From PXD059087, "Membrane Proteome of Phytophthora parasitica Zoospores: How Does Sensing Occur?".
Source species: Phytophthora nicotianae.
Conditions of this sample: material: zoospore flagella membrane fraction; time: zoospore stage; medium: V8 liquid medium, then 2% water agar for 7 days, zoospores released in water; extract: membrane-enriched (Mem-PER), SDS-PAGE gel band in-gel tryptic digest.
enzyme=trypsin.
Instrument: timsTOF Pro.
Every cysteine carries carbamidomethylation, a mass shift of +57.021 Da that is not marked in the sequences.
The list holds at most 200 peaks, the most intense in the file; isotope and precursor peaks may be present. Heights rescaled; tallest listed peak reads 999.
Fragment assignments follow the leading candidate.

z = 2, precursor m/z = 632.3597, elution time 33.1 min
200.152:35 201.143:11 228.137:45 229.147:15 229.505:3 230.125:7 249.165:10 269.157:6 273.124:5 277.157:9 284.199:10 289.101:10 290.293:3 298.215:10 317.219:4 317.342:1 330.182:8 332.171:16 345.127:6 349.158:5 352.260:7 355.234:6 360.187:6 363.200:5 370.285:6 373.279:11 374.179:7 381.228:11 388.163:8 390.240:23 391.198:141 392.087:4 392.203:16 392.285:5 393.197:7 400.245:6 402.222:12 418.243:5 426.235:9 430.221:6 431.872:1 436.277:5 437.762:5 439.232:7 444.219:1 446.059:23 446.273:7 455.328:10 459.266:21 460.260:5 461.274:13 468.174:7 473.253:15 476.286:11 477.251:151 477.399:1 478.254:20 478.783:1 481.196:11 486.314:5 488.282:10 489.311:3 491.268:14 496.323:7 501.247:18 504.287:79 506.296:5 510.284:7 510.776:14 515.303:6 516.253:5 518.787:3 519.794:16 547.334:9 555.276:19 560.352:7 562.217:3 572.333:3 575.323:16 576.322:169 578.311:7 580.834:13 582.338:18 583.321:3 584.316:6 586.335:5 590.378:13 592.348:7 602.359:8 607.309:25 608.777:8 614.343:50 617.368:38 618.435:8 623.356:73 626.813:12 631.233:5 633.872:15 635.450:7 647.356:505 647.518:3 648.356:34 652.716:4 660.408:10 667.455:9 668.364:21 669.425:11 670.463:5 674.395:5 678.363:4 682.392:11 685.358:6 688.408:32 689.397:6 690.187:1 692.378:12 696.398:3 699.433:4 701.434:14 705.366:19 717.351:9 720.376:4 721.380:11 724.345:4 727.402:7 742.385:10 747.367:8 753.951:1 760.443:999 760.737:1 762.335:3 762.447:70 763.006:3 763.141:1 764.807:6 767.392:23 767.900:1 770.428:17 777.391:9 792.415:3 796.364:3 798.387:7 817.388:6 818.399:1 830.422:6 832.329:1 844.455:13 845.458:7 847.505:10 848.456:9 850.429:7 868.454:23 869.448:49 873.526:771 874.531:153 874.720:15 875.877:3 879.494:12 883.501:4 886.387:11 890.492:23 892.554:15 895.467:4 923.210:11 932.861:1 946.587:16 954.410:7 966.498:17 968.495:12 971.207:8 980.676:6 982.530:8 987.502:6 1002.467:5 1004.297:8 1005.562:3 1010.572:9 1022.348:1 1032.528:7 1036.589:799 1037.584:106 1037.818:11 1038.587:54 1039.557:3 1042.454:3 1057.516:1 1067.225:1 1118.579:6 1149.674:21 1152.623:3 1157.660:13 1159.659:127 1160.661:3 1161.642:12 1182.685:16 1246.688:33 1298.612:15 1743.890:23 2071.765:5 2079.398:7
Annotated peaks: y3 317.219 | y4 477.251 | y5 576.322 | y6 647.356 | y7 760.443 | y8 873.526 | y9 1036.589 | y10 1149.674 | b2 228.137 | b3 391.198 | b4 504.287 | b5 617.368 | b6 688.408 | y9-NH3^2 510.284 | b9-NH3 987.502 | a3 363.200 | a4 476.286 | a6 660.408 | prec-H2O^2 623.356 | internal-LY 277.157 | internal-IAV 284.199 | internal-IIA 298.215 | internal-LYI 390.240 | internal-YIIA 461.274 | b3 isotope 392.203 | y4 isotope 478.254 | y6 isotope 648.356 | y8 isotope 874.531 | y9 isotope 1037.584 | y9 2nd isotope 1038.587
Rank 1: NLYIIAVCGIK (99%)
Molecular formula: C58H98N14O15S
Theoretical neutral mass: 1262.7057 Da
Precursor mass error: -0.7 ppm
Bonds covered: 8 of 10
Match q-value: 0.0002
From protein: 60S ribosomal protein L23 (AM587_10015203, W2M0G9)
Organism: Phytophthora nicotianae
Measured neutral mass: 1262.705 Da
Order not fixed by the main ion series: G9-K11